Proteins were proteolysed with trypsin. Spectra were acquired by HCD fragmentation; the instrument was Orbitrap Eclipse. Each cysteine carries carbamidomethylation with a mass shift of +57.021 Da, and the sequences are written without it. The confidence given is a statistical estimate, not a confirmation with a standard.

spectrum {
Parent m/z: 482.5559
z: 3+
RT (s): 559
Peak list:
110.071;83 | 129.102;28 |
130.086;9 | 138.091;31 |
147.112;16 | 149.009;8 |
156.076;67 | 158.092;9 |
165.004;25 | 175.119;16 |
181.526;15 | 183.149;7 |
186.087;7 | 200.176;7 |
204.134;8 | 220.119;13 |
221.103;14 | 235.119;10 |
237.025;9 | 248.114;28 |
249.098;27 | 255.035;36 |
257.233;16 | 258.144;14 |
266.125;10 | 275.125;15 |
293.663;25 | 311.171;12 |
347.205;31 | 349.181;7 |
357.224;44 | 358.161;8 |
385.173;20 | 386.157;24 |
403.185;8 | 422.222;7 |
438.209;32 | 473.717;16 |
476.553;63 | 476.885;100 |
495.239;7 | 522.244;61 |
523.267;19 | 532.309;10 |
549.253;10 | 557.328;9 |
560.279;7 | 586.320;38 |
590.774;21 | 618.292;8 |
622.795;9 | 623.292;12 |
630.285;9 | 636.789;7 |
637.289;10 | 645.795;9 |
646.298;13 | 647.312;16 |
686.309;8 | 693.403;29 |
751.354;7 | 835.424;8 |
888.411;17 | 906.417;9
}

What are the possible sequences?
1. QHHPPYHQQHH: 0.99

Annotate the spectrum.
imm. H 110.07, y1 156.08, int. HP 235.12, b2-H2O 248.11, b2-NH3 249.10, b2 266.13, y2-H2O 275.13, b3-H2O 385.17, b3-NH3 386.16, b3 403.19, y7^2+ 473.72, precursor-H2O^3+ 476.55, precursor-NH3^3+ 476.89, y8^2+ 522.24, y4 549.25, y9^2+ 590.77, int. PPYHQ 623.29, b10-H2O^2+ 636.79, b10-NH3^2+ 637.29, b10^2+ 645.80, b10^2+ isotope 646.30, y5 686.31, int. PPYHQQ 751.35

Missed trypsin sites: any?
Missed sites: 0.

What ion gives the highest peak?
It is precursor-NH3^3+ at m/z 476.885: the whole peptide after loss of ammonia.

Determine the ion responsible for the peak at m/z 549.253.
Peak at m/z 549.253, assigned y4: the last 4 residues (QQHH), charge 1+.